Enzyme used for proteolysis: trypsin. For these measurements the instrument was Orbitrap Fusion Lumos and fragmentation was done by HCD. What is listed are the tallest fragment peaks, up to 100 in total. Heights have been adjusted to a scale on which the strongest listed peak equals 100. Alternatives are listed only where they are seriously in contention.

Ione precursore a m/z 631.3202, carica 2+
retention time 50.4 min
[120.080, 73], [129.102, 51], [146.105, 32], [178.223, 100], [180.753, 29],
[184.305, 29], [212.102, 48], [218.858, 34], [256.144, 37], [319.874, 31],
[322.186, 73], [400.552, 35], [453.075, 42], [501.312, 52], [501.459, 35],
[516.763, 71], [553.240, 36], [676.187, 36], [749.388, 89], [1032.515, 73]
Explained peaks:
mz,ion
322.186,y2 +FR
749.388,y7
1032.515,y9 +PW
516.763,y9^2
212.102,b2-H2O
553.240,b5-NH3
120.080,immonium F
Leading candidate: QTPWGAAIDFR
Probability correct: 0.90
PTMs: none
Formula: C58H84N16O16
Calculated mass: 1260.6251 Da
Intensity explained: 46%
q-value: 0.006
Observed mass: 1260.626 Da
Stretches of unproven order: Q1-T2, P3-W4, G5-D9, F10-R11